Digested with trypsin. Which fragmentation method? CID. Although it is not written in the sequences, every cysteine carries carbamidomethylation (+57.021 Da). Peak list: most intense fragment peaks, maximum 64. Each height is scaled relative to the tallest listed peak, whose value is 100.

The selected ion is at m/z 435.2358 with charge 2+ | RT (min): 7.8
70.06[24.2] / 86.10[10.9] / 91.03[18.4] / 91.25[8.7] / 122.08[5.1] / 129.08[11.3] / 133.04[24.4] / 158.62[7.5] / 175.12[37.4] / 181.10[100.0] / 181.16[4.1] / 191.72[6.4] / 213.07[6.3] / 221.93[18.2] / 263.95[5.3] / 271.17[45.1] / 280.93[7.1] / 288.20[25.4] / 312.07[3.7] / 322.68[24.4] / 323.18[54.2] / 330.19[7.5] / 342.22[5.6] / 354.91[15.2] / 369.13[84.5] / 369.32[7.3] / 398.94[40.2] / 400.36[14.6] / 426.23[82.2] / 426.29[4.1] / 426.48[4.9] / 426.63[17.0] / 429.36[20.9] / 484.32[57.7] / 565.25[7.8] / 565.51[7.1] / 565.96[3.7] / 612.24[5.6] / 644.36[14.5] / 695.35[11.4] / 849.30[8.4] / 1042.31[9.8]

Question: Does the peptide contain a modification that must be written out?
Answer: None.

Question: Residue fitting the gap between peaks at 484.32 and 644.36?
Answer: The gap comes to 160.04. The residue that fits is cysteine (C) with carbamidomethylation, residue mass 160.03.

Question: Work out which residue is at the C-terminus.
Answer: Arginine (R).

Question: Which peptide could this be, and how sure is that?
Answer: QPCPVIR
Chance of being right: 0.85
Also possible: nothing close

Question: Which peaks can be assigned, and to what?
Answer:
369.13  b3-17
426.23  parent-18^2
484.32  y4
271.17  y2-17
175.12  y1
288.20  y2
322.68  y5^2
133.04  imm C(cam)
70.06  imm P
644.36  y5
695.35  b6
86.10  imm L/I
565.25  b5-17

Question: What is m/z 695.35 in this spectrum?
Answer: The ion observed at m/z 695.35 is b6. It represents the first 6 residues (QPCPVI), charge 1+.

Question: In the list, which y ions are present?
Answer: y1, y2, y4 and y5.

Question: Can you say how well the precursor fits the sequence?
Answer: Theoretical m/z = 435.2367, thus error = -2.1 ppm.